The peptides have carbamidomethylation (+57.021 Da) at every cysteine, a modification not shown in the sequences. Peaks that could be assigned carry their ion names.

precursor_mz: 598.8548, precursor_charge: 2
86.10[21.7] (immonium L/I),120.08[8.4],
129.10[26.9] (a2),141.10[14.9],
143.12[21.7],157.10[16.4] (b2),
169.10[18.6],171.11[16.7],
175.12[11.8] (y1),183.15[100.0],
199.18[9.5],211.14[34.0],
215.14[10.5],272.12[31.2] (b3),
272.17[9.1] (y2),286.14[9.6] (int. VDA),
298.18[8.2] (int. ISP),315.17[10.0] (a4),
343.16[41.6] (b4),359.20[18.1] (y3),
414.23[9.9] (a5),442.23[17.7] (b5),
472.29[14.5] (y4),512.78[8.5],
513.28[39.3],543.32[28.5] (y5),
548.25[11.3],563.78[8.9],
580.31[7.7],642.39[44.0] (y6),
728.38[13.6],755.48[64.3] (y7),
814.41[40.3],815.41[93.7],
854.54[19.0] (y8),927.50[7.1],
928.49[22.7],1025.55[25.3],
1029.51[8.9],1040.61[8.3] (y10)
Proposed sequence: GVDAVIVAISPR (very high)
Mods: none
Molecular formula: C53H93N15O16
Theoretical neutral mass: 1195.6925 Da
Bonds covered: 10 of 11
Residues whose order the peaks leave open: G1-V2

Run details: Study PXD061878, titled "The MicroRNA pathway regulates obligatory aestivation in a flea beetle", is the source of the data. Origin (species): Psylliodes chrysocephalus. The sample: material: whole body, adult females (pool of 4). The digest was prepared with trypsin. Setup: Q Exactive, HCD.